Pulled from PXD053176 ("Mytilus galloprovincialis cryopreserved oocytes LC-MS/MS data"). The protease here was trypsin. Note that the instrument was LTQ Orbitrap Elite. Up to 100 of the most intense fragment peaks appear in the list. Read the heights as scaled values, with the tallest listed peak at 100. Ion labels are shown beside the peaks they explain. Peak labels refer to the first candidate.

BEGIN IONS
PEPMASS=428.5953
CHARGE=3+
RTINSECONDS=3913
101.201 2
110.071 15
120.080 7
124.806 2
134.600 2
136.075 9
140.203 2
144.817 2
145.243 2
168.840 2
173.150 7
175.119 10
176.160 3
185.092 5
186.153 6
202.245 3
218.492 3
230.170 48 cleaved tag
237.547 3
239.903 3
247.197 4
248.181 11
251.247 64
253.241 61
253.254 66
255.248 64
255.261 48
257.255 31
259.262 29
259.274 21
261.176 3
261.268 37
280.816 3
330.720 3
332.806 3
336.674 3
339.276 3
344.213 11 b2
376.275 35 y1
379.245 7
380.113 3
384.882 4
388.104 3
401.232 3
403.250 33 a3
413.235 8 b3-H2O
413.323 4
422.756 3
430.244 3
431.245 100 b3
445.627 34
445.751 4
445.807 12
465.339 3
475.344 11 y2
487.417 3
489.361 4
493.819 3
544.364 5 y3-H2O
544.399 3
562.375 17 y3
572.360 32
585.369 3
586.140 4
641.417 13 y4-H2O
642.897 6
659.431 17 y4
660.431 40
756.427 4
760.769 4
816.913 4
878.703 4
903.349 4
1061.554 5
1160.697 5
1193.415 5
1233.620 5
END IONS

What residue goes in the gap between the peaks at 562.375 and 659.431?
That is a gap of 97.056, so it matches proline (P) (residue mass 97.053).

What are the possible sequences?
[TMT6plex]-GGSPPPSVK[TMT6plex]
Est. probability: 99%

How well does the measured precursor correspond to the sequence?
Taking 428.5956 as the calculated m/z, the error equals -0.8 ppm.